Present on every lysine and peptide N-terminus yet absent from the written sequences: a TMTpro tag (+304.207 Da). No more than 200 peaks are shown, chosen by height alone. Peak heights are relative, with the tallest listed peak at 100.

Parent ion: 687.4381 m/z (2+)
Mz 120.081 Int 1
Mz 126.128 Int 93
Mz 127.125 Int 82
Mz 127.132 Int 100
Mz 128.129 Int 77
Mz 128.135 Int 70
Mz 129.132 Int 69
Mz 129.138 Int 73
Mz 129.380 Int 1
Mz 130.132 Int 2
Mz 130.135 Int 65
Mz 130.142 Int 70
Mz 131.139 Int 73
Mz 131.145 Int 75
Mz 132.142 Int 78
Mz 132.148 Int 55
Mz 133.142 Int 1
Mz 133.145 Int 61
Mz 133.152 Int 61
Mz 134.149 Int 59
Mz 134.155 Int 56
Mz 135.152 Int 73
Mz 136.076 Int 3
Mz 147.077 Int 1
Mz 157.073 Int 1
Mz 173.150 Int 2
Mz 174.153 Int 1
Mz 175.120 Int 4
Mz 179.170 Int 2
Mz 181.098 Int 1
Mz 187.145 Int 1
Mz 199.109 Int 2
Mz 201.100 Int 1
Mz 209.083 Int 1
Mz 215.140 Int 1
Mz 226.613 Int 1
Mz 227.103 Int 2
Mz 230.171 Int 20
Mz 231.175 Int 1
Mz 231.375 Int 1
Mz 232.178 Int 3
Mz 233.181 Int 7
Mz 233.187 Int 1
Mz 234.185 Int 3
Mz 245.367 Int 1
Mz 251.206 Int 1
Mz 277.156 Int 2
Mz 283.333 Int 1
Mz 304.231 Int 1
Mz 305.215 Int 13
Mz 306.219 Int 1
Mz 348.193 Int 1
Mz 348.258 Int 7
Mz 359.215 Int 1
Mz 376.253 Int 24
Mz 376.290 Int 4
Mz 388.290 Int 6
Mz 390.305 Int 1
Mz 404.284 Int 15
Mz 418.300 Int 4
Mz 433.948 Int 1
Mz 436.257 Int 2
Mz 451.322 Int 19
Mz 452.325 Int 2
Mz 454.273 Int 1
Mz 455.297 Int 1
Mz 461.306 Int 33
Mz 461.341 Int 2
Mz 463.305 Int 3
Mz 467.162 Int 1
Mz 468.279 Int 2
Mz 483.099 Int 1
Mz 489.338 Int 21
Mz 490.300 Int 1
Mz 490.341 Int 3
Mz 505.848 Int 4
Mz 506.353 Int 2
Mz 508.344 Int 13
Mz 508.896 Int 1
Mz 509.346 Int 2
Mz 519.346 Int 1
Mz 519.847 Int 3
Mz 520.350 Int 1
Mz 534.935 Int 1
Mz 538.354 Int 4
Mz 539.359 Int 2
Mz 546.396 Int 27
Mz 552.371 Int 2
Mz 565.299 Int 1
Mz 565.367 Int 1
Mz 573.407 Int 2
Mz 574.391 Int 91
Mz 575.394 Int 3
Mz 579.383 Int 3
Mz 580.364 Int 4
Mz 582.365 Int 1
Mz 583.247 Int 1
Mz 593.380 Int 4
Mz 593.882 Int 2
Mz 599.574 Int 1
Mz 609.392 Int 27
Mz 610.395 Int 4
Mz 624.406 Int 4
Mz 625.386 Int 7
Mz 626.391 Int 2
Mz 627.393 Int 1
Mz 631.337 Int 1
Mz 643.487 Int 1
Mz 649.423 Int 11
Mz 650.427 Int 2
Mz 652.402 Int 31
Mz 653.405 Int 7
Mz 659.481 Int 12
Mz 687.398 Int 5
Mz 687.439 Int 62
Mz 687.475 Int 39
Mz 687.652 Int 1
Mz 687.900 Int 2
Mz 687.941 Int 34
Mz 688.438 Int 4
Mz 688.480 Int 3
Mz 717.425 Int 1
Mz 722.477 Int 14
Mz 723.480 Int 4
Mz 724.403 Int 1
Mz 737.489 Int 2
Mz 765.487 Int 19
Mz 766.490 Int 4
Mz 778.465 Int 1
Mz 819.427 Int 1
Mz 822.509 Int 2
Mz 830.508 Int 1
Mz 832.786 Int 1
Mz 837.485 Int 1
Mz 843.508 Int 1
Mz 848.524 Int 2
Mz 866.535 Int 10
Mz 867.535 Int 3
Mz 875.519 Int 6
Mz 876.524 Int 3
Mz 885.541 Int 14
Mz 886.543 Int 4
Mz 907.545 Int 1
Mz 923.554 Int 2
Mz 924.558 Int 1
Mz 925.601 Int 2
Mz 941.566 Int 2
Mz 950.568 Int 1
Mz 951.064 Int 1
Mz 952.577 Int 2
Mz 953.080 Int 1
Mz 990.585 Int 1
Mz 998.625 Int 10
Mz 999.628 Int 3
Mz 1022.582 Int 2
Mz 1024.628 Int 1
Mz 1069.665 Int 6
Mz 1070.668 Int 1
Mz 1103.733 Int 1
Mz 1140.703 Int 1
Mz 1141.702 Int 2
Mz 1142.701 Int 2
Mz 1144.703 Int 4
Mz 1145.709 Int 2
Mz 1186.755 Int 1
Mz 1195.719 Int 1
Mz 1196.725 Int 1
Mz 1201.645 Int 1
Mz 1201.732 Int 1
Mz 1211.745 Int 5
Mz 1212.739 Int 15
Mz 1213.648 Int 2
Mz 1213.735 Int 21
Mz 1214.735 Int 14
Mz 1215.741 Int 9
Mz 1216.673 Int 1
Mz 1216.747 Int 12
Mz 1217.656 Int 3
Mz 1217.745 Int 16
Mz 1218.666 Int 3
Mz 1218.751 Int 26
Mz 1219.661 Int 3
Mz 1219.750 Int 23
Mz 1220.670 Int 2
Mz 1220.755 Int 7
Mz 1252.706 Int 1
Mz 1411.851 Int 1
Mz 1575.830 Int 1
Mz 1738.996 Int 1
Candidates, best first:
  ALYITGK (confidence 99%)
Mods: only the fixed ones
Elemental formula: C52[13C]14H110N10[15N]4O16
Mass error: +3.0 ppm
Fragment assignments: reporter at 126.128 | reporter at 127.125 | reporter at 127.132 | reporter at 128.129 | reporter at 128.135 | reporter at 129.132 | reporter at 129.138 | reporter at 130.132 | reporter at 130.135 | reporter at 130.142 | reporter at 131.139 | reporter at 131.145 | reporter at 132.142 | reporter at 132.148 | reporter at 133.142 | reporter at 133.145 | reporter at 133.152 | reporter at 134.149 | reporter at 134.155 | reporter at 135.152 | imm Y at 136.076 | whole tag at 305.215 | whole tag isotope at 306.219 | a1 at 348.258 | b1 at 376.253 | y1 at 451.322 | y1 isotope at 452.325 | a2 at 461.341 | b2 at 489.338 | b2 isotope at 490.341 | y2 at 508.344 | y2 isotope at 509.346 | y3 at 609.392 | y3 isotope at 610.395 | a3 at 624.406 | b3 at 652.402 | b3 isotope at 653.405 | parent(2+) at 687.439 | y4 at 722.477 | y4 isotope at 723.480 | a4 at 737.489 | b4 at 765.487 | b4 isotope at 766.490 | b5-H2O at 848.524 | b5 at 866.535 | b5 isotope at 867.535 | y5 at 885.541 | y5 isotope at 886.543 | b6 at 923.554 | b6 isotope at 924.558 | y6 at 998.625 | y6 isotope at 999.628

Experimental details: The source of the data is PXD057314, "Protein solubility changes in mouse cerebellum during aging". Source species: Mus musculus. Conditions of this sample: run type: fraction series; material: cerebellum; fraction: 30. Digest: trypsin. Setup: Orbitrap Exploris 480, HCD.